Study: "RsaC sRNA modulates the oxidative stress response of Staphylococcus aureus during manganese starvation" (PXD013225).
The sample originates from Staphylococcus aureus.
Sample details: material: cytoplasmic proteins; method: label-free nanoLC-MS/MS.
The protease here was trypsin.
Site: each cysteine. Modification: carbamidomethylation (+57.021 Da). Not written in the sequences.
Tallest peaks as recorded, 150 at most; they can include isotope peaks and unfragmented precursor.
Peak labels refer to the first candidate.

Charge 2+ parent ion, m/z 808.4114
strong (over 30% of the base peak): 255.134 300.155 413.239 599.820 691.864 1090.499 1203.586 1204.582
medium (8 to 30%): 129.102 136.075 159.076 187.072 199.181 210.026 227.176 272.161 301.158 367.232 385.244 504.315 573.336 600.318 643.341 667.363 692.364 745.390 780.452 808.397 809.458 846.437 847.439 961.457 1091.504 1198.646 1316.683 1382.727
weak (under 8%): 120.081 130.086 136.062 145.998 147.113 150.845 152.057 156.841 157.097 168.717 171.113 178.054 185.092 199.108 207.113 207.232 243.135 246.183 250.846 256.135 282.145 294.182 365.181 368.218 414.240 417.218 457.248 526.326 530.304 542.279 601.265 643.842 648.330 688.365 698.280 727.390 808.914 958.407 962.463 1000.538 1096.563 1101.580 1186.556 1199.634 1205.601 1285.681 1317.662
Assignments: 300.155 is b3; 1203.586 is y11; 1090.499 is y10; 413.239 is b4; 1204.582 is y11 M+1; 961.457 is y9; 846.437 is y8; 187.072 is b2; 1091.504 is y10 M+1; 385.244 is a4; 199.181 is int. LI-CO; 272.161 is a3; 573.336 is y5; 301.158 is b3 M+1; 129.102 is y1-H2O; 1316.683 is y12; 227.176 is int. LI; 159.076 is a2; 745.390 is y7; 847.439 is y8 M+1; 688.365 is y6; 962.463 is y9 M+1; 147.113 is y1; 130.086 is y1-NH3; 526.326 is b5; 1186.556 is y11-NH3; 246.183 is y2; 282.145 is b3-H2O; 414.240 is b4 M+1; 243.135 is int. IE
Interpretation: N(deam)ALIIEDTGDNNVVK
Posterior probability: 98%
Modifications: deamidation on N1; Formula: C68H114N18O27; Matched intensity: 53%; Bonds covered: 11 of 14; Source protein: Transcription elongation factor GreA (greA, P64283); Organism: Staphylococcus aureus; Measured neutral mass: 1614.808 Da; Order not fixed by the main ion series: N1-A2, N11-V13